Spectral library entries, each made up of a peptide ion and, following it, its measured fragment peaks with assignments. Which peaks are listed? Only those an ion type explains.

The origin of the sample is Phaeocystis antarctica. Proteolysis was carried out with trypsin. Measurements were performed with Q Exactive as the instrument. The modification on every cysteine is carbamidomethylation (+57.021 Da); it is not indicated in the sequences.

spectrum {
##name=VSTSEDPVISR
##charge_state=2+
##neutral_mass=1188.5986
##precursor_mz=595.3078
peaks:
84.045;68 [immonium E-H2O]  86.097;999 [immonium L/I]  102.055;87 [immonium E]
159.113;79 [a2]  169.096;30 [b2-H2O]  175.120;50 [y1]
187.107;72 [b2]  262.151;37 [y2]  270.143;31 [b3-H2O]
357.175;23 [b4-H2O]  571.357;338 [y5]  686.373;71 [y6]
815.424;36 [y7]  902.462;35 [y8]  1003.496;69 [y9]
}
Reliability: 99%

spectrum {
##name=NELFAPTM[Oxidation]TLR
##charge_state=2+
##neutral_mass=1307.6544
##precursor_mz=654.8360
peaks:
102.055;210 [immonium E]  120.081;498 [immonium F]  171.112;64 [internal-PT-CO]
175.118;193 [y1]  181.096;29 [internal-PT-H2O]  187.143;50 [internal-TL-CO]
197.128;50 [internal-TL-H2O]  199.108;62 [internal-PT]  215.138;315 [internal-TL]
216.097;488 [a2]  226.082;231 [b2-H2O]  227.066;56 [b2-NH3]
233.164;84 [internal-LF-CO]  243.133;163 [internal-EL]  244.092;999 [b2]
261.158;101 [internal-LF]  339.165;75 [b3-H2O]  340.148;106 [b3-NH3]
357.176;504 [b3]  367.695;71 [y6++]  670.386;411 [y6-CH4SO]
734.385;379 [y6]  741.424;333 [y7-CH4SO]  805.422;288 [y7]
888.490;439 [y8-CH4SO]  952.487;271 [y8]  1001.574;134 [y9-CH4SO]
}
Reliability: 99%

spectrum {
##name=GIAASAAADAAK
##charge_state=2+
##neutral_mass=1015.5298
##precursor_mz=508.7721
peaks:
84.081;347 [immonium K-NH3]  86.097;999 [immonium L/I]  129.102;544 [y1-H2O]
130.087;136 [y1-NH3]  143.118;562 [a2]  147.113;160 [y1]
171.113;348 [b2]  201.123;72 [y2-NH3]  218.149;66 [y2]
230.113;36 [internal-AAS]  242.150;177 [b3]  258.109;23 [internal-AAD]
289.188;36 [y3]  475.256;65 [y5]  546.280;72 [y6]
617.321;62 [y7]  704.355;136 [y8]  775.391;33 [y9]
846.426;66 [y10]
}
Reliability: 99%